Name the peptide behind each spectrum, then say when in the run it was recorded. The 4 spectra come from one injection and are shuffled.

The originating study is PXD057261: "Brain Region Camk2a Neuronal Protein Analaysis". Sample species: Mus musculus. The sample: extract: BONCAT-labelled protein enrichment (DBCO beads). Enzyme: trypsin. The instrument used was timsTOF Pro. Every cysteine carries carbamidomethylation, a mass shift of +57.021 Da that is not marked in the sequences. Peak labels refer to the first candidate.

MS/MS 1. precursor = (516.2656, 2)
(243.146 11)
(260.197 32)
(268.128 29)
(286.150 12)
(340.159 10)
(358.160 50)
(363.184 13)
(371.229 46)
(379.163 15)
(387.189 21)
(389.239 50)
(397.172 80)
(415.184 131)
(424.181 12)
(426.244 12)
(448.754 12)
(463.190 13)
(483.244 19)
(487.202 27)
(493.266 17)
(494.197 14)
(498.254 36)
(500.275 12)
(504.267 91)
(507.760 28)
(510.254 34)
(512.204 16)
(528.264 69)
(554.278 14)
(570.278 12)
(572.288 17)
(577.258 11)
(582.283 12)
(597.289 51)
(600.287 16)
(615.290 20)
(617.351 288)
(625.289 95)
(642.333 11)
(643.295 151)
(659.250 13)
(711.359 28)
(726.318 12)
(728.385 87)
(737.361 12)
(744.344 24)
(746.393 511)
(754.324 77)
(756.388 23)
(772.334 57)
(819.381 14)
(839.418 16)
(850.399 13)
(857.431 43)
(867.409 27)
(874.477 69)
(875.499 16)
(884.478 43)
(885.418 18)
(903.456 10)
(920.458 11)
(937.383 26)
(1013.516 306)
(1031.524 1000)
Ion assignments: 260.197 y2, 389.239 y3, 504.267 y4, 617.351 y5, 746.393 y6, 874.477 y7, 415.184 b3, 528.264 b4, 643.295 b5, 772.334 b6, 885.418 b7, 371.229 y3-H2O, 728.385 y6-H2O, 268.128 b2-H2O, 397.172 b3-H2O, 510.254 b4-H2O, 625.289 b5-H2O, 754.324 b6-H2O, 867.409 b7-H2O, 387.189 a3, 500.275 a4, 744.344 a6, 857.431 a7, 507.760 prec-NH3++, 1031.524 prec, 358.160 internal ELD, 487.202 internal ELDE
Peptide: [+27.9949]-EKELDELK
Est. probability: 0.85
Competing matches: none
Retention time: 14.2 min

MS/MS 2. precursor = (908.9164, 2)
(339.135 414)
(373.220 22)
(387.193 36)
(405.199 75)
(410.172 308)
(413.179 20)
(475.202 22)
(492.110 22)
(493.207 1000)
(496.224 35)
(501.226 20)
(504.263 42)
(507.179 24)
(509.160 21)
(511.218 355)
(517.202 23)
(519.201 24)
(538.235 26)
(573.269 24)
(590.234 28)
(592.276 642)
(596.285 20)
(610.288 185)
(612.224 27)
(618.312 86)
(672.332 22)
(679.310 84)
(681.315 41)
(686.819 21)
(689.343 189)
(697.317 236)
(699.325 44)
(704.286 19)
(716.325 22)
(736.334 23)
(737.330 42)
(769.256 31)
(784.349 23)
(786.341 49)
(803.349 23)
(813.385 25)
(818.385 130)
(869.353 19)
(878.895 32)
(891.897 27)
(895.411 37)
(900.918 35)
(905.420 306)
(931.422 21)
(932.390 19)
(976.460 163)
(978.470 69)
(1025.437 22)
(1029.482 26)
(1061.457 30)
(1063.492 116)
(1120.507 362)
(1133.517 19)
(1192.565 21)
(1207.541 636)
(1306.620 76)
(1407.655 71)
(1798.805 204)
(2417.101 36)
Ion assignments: 405.199 y3, 504.263 y4, 618.312 y5, 689.343 y6, 818.385 y7, 905.420 y8, 976.460 y9, 1063.492 y10, 1120.507 y11, 1207.541 y12, 1306.620 y13, 1407.655 y14, 813.385 y16++, 339.135 b2, 410.172 b3, 511.218 b4, 610.288 b5, 697.317 b6, 387.193 y3-H2O, 672.332 y6-NH3, 493.207 b4-H2O, 592.276 b5-H2O, 679.310 b6-H2O, 736.334 b7-H2O
Peptide: [+27.9949]-YFATVSGSASEANVEEK
Est. probability: 0.90
Competing matches: none
Retention time: 20.8 min

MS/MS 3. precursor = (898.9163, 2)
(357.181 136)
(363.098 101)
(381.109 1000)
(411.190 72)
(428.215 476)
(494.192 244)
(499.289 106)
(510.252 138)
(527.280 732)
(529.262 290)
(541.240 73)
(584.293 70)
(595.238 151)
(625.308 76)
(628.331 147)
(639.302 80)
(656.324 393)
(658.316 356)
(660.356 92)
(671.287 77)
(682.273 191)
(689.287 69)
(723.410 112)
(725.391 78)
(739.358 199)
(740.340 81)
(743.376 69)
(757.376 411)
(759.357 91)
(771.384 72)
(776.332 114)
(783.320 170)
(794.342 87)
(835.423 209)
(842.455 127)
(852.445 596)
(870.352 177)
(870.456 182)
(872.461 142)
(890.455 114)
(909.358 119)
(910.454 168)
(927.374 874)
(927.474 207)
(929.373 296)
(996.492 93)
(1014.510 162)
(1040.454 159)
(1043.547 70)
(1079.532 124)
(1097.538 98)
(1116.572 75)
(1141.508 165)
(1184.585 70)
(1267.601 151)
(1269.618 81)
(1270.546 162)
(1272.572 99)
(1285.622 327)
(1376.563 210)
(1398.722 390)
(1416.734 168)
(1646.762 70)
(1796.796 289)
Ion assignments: 381.109 y3, 494.192 y4, 595.238 y5, 682.273 y6, 783.320 y7, 870.352 y8, 927.374 y9, 1040.454 y10, 1141.508 y11, 1270.546 y12, 357.181 b3, 428.215 b4, 527.280 b5, 656.324 b6, 757.376 b7, 870.456 b8, 927.474 b9, 1014.510 b10, 1416.734 b14, 363.098 y3-H2O, 909.358 y9-H2O, 411.190 b4-NH3, 510.252 b5-NH3, 639.302 b6-NH3, 739.358 b7-H2O, 740.340 b7-NH3, 852.445 b8-H2O, 910.454 b9-NH3, 996.492 b10-H2O, 1097.538 b11-H2O, 1184.585 b12-H2O, 1285.622 b13-H2O, 1398.722 b14-H2O, 1646.762 b16-NH3, 499.289 a5, 628.331 a6
Peptide: NLEAVETLGSTSTICSD
Est. probability: 0.99
Competing matches: none
Retention time: 21.5 min

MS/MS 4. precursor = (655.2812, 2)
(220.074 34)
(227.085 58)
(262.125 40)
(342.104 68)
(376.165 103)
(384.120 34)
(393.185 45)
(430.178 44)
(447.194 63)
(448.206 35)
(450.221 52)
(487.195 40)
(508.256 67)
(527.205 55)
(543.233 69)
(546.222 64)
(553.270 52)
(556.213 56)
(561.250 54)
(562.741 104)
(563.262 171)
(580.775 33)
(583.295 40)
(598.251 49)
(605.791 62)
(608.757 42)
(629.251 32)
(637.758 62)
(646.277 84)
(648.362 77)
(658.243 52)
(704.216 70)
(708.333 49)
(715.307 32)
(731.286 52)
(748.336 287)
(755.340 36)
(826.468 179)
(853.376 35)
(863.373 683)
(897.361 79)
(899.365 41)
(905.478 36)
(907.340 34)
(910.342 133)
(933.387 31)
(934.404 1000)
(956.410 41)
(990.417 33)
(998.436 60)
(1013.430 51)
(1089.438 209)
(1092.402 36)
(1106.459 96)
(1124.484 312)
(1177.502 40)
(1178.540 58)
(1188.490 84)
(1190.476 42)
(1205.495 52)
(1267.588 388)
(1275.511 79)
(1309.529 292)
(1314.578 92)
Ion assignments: 563.262 y5, 748.336 y7, 863.373 y8, 934.404 y9, 1124.484 y10, 562.741 y10++, 598.251 y11++, 376.165 b3, 447.194 b4, 1092.402 b10, 1106.459 y10-H2O, 1177.502 y11-H2O, 430.178 b4-NH3, 646.277 prec-H2O++
Peptide: NAW[+3.9949]ADNANACAK
Est. probability: 0.90
Competing matches: none
Retention time: 8.0 min